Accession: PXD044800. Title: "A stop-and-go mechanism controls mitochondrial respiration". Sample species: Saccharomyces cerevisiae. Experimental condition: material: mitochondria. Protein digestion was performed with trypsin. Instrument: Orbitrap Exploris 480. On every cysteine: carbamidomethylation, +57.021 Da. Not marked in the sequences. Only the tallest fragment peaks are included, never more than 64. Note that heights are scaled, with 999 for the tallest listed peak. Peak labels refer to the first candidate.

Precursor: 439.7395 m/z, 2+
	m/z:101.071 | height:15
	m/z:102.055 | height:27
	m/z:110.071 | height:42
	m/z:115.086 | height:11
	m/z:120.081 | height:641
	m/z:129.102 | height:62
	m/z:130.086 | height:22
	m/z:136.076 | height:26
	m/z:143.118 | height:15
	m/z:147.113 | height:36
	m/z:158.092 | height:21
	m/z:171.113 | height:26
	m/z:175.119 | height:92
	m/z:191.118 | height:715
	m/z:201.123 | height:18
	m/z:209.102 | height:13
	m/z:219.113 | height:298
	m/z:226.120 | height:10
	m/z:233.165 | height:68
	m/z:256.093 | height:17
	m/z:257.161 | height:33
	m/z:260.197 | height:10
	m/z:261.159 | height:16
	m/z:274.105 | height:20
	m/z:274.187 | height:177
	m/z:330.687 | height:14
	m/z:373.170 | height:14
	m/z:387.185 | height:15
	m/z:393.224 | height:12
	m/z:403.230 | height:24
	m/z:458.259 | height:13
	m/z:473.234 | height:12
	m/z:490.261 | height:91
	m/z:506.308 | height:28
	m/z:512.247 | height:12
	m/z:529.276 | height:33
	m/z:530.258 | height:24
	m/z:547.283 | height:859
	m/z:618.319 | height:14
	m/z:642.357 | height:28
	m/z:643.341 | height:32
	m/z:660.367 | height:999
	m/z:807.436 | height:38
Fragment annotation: 660.37 y6, 547.28 y5, 191.12 a2, 120.08 imm(F), 219.11 b2, 274.19 y2, 175.12 y1, 490.26 y4, 233.17 FL-28 internal, 807.44 y7, 257.16 y2-17, 529.28 y5-18, 643.34 y6-17, 642.36 y6-18, 102.06 imm(E), 171.11 LG internal, 403.23 y3, 530.26 y5-17, 158.09 y1-17, 274.11 GSE internal, 256.09 GSE-18 internal, 261.16 FL internal, 387.19 LGSE internal, 143.12 LG-28 internal, 330.69 y6(2+), 373.17 GSEV internal, 473.23 y4-17
First choice: AFLGSEVR
ID confidence: firm
Matched intensity: 93% | Bond coverage: 7 of 7 | Measured neutral mass: 877.464 Da | Peptide ends: one end was not made by the enzyme